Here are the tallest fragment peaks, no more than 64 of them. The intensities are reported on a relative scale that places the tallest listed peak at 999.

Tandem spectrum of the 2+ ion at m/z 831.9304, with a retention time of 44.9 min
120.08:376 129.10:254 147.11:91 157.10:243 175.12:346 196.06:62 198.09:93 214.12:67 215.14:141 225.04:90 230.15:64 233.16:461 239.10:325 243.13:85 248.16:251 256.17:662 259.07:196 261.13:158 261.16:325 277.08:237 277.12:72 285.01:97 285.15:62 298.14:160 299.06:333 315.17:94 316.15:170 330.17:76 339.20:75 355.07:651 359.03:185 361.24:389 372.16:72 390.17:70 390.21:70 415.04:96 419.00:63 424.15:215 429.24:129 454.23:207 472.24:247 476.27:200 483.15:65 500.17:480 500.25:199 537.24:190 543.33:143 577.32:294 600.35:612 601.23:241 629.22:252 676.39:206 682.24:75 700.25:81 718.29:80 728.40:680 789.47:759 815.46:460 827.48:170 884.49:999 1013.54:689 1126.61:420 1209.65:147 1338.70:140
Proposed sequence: IFEM(ox)LEGVQGPTAVR - secure, 99%
PTMs: oxidation on M4 | Chemical formula: C73H119N19O23S | Monoisotopic mass: 1661.8447 Da | Error: +0.9 ppm | Matched intensity: 37% | Precursor neutral mass: 1661.846 Da | Residues whose order the peaks leave open: I1-F2, E3-M4, P11-V14
Assigned peaks: y9 (884.49) | y10 (1013.54) | y7 (728.40) | y6 (600.35) | a2 (233.16) | y11 (1126.61) | imm(F) (120.08) | y1 (175.12) | b2 (261.16) | int FEM(ox) (424.15) | b4 (537.24) | y8 (827.48) | y5 (543.33) | y13-CH4SO (1338.70) | int GVQ (285.15)

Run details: The sample was sourced from Homo sapiens. Proteolysis was carried out with trypsin. Fragmentation used: HCD.